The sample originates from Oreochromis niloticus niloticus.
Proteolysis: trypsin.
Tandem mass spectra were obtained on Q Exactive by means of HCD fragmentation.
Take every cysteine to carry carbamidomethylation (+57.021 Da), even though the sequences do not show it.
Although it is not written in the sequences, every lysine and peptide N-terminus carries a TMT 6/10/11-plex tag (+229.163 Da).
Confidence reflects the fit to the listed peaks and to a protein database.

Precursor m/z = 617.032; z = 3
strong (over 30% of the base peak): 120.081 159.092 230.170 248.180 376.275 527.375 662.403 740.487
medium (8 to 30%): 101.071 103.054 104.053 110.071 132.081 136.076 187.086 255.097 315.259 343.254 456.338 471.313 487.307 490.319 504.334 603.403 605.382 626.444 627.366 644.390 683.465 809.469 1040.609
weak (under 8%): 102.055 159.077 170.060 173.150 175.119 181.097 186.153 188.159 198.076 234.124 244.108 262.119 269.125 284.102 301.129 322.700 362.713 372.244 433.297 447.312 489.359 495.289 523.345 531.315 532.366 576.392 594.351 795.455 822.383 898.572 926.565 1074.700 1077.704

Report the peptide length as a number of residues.
It contains 13 residues.

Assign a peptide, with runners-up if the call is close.
LLAVGGWNFGTQK
Reliability: near certain, 99%

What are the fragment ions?
y1 at 376.275, y2 at 504.334, y3 at 605.382, y4 at 662.403, y5 at 809.469, b1 at 343.254, b2 at 456.338, b3 at 527.375, b4 at 626.444, b5 at 683.465, b6 at 740.487, b7 at 926.565, b8 at 1040.609, y2-NH3 at 487.307, y4-H2O at 644.390, y4-H2O 2+ at 322.700, a1 at 315.259, a7 at 898.572, internal-GT at 159.077, internal-NF-CO at 234.124, internal-GW at 244.108, internal-NF at 262.119, internal-WN at 301.129, imm(Q) at 101.071, imm(F) at 120.081, imm(W) at 159.092, tag ion at 230.170

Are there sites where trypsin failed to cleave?
No missed sites.

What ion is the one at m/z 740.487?
For m/z 740.487, the assignment is b6: the first 6 residues (LLAVGG), charge 1+.

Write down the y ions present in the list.
y1, y2, y3, y4 and y5.

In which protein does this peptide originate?
Acidic mammalian chitinase (LOC106097698, A0A669B4D2), residues 93 to 105.